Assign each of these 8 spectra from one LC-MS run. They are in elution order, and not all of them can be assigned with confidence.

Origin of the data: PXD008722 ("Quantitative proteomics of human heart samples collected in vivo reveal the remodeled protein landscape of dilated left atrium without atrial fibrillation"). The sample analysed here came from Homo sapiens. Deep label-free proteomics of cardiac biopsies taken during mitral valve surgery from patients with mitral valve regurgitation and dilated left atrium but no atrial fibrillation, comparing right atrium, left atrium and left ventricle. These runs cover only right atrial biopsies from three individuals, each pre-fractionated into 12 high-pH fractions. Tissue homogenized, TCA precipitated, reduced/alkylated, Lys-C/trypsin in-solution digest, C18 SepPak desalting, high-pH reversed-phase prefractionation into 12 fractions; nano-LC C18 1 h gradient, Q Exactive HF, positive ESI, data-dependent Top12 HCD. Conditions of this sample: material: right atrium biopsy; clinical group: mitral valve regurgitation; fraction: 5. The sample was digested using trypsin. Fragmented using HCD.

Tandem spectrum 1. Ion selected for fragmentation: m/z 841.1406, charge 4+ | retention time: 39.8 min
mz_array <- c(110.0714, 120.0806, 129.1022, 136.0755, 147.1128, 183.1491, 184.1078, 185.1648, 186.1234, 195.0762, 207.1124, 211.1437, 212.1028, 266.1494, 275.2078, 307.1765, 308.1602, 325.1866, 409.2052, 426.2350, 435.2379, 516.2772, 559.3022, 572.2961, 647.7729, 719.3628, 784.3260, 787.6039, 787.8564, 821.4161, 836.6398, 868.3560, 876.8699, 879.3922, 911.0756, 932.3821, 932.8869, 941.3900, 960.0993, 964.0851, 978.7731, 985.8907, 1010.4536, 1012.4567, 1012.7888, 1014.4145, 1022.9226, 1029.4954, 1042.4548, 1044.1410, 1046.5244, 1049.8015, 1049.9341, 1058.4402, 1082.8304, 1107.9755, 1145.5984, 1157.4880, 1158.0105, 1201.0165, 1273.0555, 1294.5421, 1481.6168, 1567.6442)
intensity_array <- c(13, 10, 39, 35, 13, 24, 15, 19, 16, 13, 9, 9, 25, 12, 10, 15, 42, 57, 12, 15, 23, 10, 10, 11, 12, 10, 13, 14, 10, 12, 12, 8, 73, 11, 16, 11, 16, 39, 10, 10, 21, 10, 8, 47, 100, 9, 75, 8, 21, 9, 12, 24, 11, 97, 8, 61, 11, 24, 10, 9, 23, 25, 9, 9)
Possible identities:
1. NPITGFGKGSSVVAYEGQSWHDYC[Carbamidomethyl]FHC[Carbamidomethyl]KK selected as M+2 | 99%
Formula: C150H215N41O44S2
Matched intensity: 85%
Bond coverage: 21 of 28
Ions assigned: Imm-H = 110.07, Imm-F = 120.08, y1-H2O = 129.10, Imm-Y = 136.08, y1 = 147.11, internal-PI-CO = 183.15, a2 = 184.11, internal-GK = 186.12, b2-NH3 = 195.08, internal-PI = 211.14, b2 = 212.10, y2 = 275.21, b3-H2O = 307.18, b3-NH3 = 308.16, b3 = 325.19, b4-NH3 = 409.21, b4 = 426.24, y3 = 435.24, internal-PITGF = 516.28, y4 = 572.30, y9^2 = 647.77, y5 = 719.36, y11^2 = 784.33, y13-NH3^2 = 868.36, y13^2 = 876.87, y6 = 879.39, y14-H2O^2 = 932.38, y14-NH3^2 = 932.89, y14^2 = 941.39, y25^3 = 978.77, y26^3 = 1012.46, y26^3 isotope = 1012.79, y15-NH3^2 = 1014.41, y15^2 = 1022.92, b11-NH3 = 1029.50, y7 = 1042.45, b11 = 1046.52, y16-NH3^2 = 1049.93, y16^2 = 1058.44, y17^2 = 1107.98, b12 = 1145.60, y8 = 1157.49, y19^2 = 1201.02, y21^2 = 1273.06, y9 = 1294.54, y11 = 1567.64

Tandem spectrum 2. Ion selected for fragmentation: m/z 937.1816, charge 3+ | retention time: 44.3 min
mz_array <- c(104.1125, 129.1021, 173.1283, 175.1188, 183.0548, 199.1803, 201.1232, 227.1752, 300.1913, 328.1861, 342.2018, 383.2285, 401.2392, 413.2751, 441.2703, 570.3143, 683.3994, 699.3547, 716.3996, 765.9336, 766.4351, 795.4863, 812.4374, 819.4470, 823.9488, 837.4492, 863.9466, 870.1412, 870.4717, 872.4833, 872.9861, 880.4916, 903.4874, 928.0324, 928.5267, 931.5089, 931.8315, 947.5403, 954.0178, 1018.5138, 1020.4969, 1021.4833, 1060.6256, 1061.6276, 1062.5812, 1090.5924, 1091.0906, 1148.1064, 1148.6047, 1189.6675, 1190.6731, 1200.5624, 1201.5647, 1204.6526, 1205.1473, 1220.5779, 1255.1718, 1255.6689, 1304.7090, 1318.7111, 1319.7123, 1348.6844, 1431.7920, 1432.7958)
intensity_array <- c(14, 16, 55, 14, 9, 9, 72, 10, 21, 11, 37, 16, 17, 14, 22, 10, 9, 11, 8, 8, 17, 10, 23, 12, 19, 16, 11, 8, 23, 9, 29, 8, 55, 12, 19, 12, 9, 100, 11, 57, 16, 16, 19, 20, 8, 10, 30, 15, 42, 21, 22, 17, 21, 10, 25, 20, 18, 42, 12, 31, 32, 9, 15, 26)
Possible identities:
1. SIVTLDGGKLVHLQKW[Oxidation]DGQETTLVR | 75%
Ions assigned: a2 = 173.13, y1 = 175.12, b2 = 201.12, b3 = 300.19, b4-H2O = 383.23, b4 = 401.24, y22^3 = 837.45, y14^2 = 863.95, y23^3 = 870.47, y8 = 903.49, precursor-NH3^3 = 931.51, b17^2 = 954.02, y9 = 1018.51, y18^2 = 1062.58, y19^2 = 1091.09, y20^2 = 1148.60, y21^2 = 1205.15, y22^2 = 1255.67, y11 = 1348.68

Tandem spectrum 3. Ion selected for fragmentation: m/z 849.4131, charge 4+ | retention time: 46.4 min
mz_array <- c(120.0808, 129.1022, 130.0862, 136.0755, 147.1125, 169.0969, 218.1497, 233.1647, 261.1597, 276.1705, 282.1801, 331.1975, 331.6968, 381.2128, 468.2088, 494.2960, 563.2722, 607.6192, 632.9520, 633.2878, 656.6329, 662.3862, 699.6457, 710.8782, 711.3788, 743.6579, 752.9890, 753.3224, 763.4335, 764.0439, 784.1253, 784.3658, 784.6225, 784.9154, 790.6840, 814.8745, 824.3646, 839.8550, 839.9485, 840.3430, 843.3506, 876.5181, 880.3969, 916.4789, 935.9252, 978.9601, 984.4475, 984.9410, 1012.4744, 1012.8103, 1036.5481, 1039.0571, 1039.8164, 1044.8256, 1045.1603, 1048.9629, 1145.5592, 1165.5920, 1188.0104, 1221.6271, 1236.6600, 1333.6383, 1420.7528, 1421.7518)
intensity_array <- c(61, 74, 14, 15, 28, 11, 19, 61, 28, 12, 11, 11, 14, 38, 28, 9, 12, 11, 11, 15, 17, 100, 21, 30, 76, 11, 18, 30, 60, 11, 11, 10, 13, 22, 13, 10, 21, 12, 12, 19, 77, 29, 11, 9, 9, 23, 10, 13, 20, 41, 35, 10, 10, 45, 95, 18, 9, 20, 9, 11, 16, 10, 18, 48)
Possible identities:
1. LFPPSADYPDLRKHNNC[Carbamidomethyl]MAEC[Carbamidomethyl]LTPAIYAK selected as M+2 | 90%
Formula: C150H230N40O44S3
Matched intensity: 54%
Bond coverage: 12 of 28
Source protein: Creatine kinase S-type, mitochondrial (CKMT2, P17540)
Ions assigned: Imm-F = 120.08, y1-H2O = 129.10, y1-NH3 = 130.09, Imm-Y = 136.08, y1 = 147.11, y2 = 218.15, a2 = 233.16, b2 = 261.16, internal-PAI = 282.18, y6^2 = 331.70, y3 = 381.21, internal-PPSAD = 468.21, y4 = 494.30, y6 = 662.39, y7 = 763.43, y19^3 = 764.04, y8 = 876.52, y26^3 = 1012.47, y26^3 isotope = 1012.81, y9 = 1036.55, y27^3 = 1044.83, y27^3 isotope = 1045.16, y19^2 = 1145.56, y10 = 1165.59

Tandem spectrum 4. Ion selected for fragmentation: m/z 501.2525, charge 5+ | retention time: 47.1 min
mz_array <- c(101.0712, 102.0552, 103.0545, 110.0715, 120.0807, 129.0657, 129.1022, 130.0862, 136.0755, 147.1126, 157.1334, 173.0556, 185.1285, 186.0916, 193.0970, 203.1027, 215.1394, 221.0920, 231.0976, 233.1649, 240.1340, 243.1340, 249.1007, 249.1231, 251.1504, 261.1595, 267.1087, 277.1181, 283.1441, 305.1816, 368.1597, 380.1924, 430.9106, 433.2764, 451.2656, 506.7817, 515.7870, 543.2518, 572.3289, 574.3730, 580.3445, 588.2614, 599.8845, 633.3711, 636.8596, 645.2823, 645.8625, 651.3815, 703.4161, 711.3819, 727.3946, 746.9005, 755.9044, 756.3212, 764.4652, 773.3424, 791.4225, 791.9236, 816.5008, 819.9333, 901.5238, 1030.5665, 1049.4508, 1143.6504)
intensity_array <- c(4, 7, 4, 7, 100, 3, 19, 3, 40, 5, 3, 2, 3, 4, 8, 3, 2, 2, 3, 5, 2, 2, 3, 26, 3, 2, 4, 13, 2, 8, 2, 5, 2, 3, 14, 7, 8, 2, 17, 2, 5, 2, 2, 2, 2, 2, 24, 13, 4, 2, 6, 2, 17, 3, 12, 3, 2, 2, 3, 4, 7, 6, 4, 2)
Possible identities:
1. FETEKNN[Deamidated]GAGYFLEHLAFKGTK | 75%
2. FETEKN[Deamidated]NGAGYFLEHLAFKGTK | 15%
Source protein: Cytochrome b-c1 complex subunit 1, mitochondrial (UQCRC1, P31930)
Ions assigned for the leading candidate: internal-GA-CO = 101.07, Imm-E = 102.06, Imm-H = 110.07, Imm-F = 120.08, internal-GA = 129.07, y1-H2O = 129.10, y1-NH3 = 130.09, Imm-Y = 136.08, y1 = 147.11, internal-LA-CO = 157.13, internal-N[Deamidated]G = 173.06, internal-LA = 185.13, internal-GY-CO = 193.10, internal-ET-CO = 203.10, internal-LE-CO = 215.14, internal-GY = 221.09, internal-ET = 231.10, internal-FL-CO = 233.16, internal-LE = 243.13, a2 = 249.12, internal-HL = 251.15, internal-FL = 261.16, internal-EH = 267.11, b2 = 277.12, y3 = 305.18, internal-GYF = 368.16, internal-LEH = 380.19, y11^3 = 430.91, y4 = 433.28, y8^2 = 451.27, y9-H2O^2 = 506.78, y9^2 = 515.79, y10^2 = 572.33, y5 = 580.34, y6-H2O = 633.37, y11-H2O^2 = 636.86, y11^2 = 645.86, y6 = 651.38, y12^2 = 727.39, y13-H2O^2 = 746.90, y13^2 = 755.90, y7 = 764.47, y14^2 = 791.42, y14^2 isotope = 791.92, y15^2 = 819.93, y8 = 901.52, y9 = 1030.57, b10 = 1049.45, y10 = 1143.65

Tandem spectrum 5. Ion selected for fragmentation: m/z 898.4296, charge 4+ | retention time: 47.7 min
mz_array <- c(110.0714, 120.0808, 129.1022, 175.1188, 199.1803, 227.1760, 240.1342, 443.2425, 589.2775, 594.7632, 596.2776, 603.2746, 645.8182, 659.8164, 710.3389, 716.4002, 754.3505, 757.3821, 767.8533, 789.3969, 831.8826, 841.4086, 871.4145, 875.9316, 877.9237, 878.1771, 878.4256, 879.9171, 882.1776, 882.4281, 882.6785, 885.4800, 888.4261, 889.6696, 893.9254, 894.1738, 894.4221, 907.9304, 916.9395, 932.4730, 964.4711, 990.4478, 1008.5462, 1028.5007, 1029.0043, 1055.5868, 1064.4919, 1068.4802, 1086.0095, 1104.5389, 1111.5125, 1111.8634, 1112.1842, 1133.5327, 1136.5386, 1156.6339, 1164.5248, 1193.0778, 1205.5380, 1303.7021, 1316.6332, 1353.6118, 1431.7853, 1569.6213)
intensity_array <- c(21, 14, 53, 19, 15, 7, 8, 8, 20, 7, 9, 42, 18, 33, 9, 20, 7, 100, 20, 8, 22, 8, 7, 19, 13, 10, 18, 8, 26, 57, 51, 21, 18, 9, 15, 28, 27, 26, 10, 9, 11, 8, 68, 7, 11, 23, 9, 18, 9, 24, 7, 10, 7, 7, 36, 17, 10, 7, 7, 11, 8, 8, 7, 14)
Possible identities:
1. KEGSTHNWQHITDQIGM[Oxidation]FC[Carbamidomethyl]FTGLKPEQVER selected as M+1 | 99%
Formula: C156H237N45O49S2
Matched intensity: 71%
Bond coverage: 17 of 29
Source protein: Aspartate aminotransferase, mitochondrial (GOT2, P00505)
Ions assigned: Imm-H = 110.07, Imm-F = 120.08, y1 = 175.12, b2-H2O = 240.13, y7^2 = 443.24, b10-NH3^2 = 594.76, b10^2 = 603.27, b11^2 = 659.82, b12^2 = 710.34, b7 = 754.35, y6 = 757.38, b13^2 = 767.85, b14^2 = 831.88, y21^3 = 841.41, y15-CH4SO^2 = 875.93, b15-NH3^2 = 879.92, precursor-CH4SO^4 = 882.18, precursor-CH4SO^4 isotope = 882.43, precursor-CH4SO^4 2nd isotope = 882.68, y7 = 885.48, b15^2 = 888.43, precursor-NH3^4 = 893.93, precursor-NH3^4 isotope = 894.17, precursor-NH3^4 2nd isotope = 894.42, y15^2 = 907.93, b16^2 = 916.94, y16-CH4SO^2 = 932.47, y16^2 = 964.47, b17^2 = 990.45, y17^2 = 1028.50, y17^2 isotope = 1029.00, y9 = 1055.59, b9 = 1068.48, y18^2 = 1086.01, y19-CH4SO^2 = 1104.54, y28^3 = 1111.51, y19^2 = 1136.54, y10 = 1156.63, y20^2 = 1193.08, b10 = 1205.54, y11 = 1303.70, y22-H2O^2 = 1316.63

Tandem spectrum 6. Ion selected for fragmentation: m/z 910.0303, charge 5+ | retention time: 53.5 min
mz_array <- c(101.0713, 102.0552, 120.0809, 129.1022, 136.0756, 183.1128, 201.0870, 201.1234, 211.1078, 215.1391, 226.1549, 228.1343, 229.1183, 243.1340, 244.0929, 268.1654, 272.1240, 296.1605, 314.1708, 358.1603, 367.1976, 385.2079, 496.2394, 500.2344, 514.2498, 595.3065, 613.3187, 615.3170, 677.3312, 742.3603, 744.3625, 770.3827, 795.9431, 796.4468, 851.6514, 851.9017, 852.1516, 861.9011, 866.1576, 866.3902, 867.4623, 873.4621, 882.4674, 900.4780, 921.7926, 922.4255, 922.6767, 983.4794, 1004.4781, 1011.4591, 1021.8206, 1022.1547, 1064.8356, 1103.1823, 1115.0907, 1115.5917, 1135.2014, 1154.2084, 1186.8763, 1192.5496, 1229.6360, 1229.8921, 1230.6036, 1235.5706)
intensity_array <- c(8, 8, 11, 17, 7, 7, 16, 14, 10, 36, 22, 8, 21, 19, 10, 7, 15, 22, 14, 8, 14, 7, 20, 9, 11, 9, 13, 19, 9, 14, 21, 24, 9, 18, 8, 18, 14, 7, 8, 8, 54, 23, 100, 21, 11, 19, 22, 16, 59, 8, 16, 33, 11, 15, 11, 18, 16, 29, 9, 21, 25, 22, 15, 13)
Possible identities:
1. ELAAEVEVQDGPNEDGEMFMRPGKLFDYFPKPYPNSEAAR selected as M+2 | 85%
Formula: C202H299N51O65S2
Matched intensity: 56%
Bond coverage: 16 of 39
Source protein: Cytochrome c1, heme protein, mitochondrial (CYC1, P08574)
Ions assigned: Imm-Q = 101.07, a1 = 102.06, Imm-F = 120.08, Imm-Y = 136.08, internal-AE = 201.09, internal-EV-CO = 201.12, internal-EV-H2O = 211.11, a2 = 215.14, internal-PK = 226.15, internal-VQ = 228.13, internal-EV = 229.12, b2 = 243.13, internal-QD = 244.09, internal-AAE = 272.12, b3-H2O = 296.16, b3 = 314.17, internal-EVE = 358.16, b4-H2O = 367.20, b4 = 385.21, b5-H2O = 496.24, b5 = 514.25, b6-H2O = 595.31, b6 = 613.32, y11^2 = 615.32, b7 = 742.36, y7 = 744.36, y13^2 = 770.38, y25^3 = 983.48, y9 = 1004.48, y26^3 = 1021.82, y26^3 isotope = 1022.15, y27^3 = 1064.84, y29^3 = 1135.20, y30^3 = 1154.21, y31^3 = 1192.55, y11 = 1229.64

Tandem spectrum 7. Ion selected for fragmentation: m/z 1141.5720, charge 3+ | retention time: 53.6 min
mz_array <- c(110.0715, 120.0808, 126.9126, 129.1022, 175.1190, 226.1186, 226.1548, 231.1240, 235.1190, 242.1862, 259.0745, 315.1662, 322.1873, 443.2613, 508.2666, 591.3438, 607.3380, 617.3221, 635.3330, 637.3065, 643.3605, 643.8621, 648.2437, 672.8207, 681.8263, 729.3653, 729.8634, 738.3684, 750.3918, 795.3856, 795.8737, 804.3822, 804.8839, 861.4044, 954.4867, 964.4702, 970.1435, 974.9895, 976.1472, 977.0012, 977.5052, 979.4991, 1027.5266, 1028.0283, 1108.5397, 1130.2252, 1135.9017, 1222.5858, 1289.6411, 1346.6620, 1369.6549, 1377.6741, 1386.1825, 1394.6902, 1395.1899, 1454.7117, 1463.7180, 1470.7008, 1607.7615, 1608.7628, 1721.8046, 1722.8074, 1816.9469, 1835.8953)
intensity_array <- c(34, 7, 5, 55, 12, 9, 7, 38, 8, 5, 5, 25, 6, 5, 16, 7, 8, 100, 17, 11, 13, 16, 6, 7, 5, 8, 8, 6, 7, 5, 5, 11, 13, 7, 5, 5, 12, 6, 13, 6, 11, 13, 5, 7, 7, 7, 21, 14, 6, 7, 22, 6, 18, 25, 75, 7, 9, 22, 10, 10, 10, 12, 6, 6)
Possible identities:
1. C[Pyro-carbamidomethyl]IIKHPNGTQETILLNHTFNETQIEWFR | 70%
Ions assigned: Imm-H = 110.07, Imm-F = 120.08, y1 = 175.12, internal-HP = 235.12, internal-IK = 242.19, y2 = 322.19, y3 = 508.27, a5 = 607.34, b5-H2O = 617.32, b5 = 635.33, y4 = 637.31, b12-H2O^2 = 672.82, b12^2 = 681.83, b13-H2O^2 = 729.37, b13-H2O^2 isotope = 729.86, b13^2 = 738.37, y5 = 750.39, y12-H2O^2 = 795.39, y12-NH3^2 = 795.87, y12^2 = 804.38, y12^2 isotope = 804.88, y13^2 = 861.40, b17^2 = 977.00, b17^2 isotope = 977.51, y7 = 979.50, b18^2 = 1027.53, b18^2 isotope = 1028.03, y8 = 1108.54, precursor-NH3^3 = 1135.90, y9 = 1222.59, y10 = 1369.65, y23-NH3^2 = 1386.18, y23^2 = 1394.69, y23^2 isotope = 1395.19, y24-NH3^2 = 1454.71, y11 = 1470.70, y12 = 1607.76, y12 isotope = 1608.76, y13 = 1721.80, y13 isotope = 1722.81

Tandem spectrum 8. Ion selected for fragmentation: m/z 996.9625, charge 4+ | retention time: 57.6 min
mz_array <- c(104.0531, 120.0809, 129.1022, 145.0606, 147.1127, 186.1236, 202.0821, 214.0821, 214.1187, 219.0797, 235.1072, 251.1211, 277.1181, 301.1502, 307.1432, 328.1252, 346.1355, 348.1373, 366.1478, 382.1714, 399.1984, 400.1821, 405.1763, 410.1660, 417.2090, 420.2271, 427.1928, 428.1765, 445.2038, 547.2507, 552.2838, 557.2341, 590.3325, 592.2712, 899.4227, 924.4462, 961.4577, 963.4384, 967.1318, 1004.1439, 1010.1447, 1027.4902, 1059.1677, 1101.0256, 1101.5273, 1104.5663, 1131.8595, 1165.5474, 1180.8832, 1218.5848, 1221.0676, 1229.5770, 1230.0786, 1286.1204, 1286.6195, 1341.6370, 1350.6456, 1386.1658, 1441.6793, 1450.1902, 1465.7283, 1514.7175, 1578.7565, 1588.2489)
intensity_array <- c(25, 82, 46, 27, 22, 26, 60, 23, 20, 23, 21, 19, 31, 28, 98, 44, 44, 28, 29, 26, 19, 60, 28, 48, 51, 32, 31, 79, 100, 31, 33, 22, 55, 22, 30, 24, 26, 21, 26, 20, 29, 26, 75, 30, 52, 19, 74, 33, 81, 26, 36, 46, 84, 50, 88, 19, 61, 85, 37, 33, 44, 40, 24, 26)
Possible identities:
1. GSSNVFSMFEQAQ[Deamidated]IQEFKEAFSC[Carbamidomethyl]IDQNRDGIIC[Carbamidomethyl]K | 75%
2. GSSNVFSMFEQAQIQ[Deamidated]EFKEAFSC[Carbamidomethyl]IDQNRDGIIC[Carbamidomethyl]K | 20%
Source protein: Myosin regulatory light chain 2, atrial isoform (MYL7, Q01449)
Ions assigned for the leading candidate: Imm-M = 104.05, Imm-F = 120.08, y1-H2O = 129.10, b2 = 145.06, y1 = 147.11, internal-NV-CO = 186.12, internal-SN = 202.08, b3-H2O = 214.08, internal-NV = 214.12, internal-SM = 219.08, internal-FS = 235.11, internal-FE = 277.12, internal-SNV = 301.15, y2 = 307.14, b4-H2O = 328.13, b4 = 346.14, internal-FSM-H2O = 348.14, internal-FSM = 366.15, internal-FEQ = 405.18, a5 = 417.21, y3 = 420.23, b5-H2O = 427.19, b5-NH3 = 428.18, b5 = 445.20, y9^2 = 552.28, y5 = 590.33, b6 = 592.27, y23^3 = 924.45, y16^2 = 963.44, y24^3 = 967.13, y25^3 = 1010.14, y17^2 = 1027.49, y26^3 = 1059.17, y18^2 = 1101.03, y18^2 isotope = 1101.53, y28^3 = 1131.86, y19^2 = 1165.55, y29^3 = 1180.88, y10 = 1218.58, y20-NH3^2 = 1221.07, y20^2 = 1229.58, y20^2 isotope = 1230.08, y21^2 = 1286.12, y21^2 isotope = 1286.62, y22-H2O^2 = 1341.64, y22^2 = 1350.65, y23^2 = 1386.17, y24-NH3^2 = 1441.68, y24^2 = 1450.19, y25^2 = 1514.72, y26^2 = 1588.25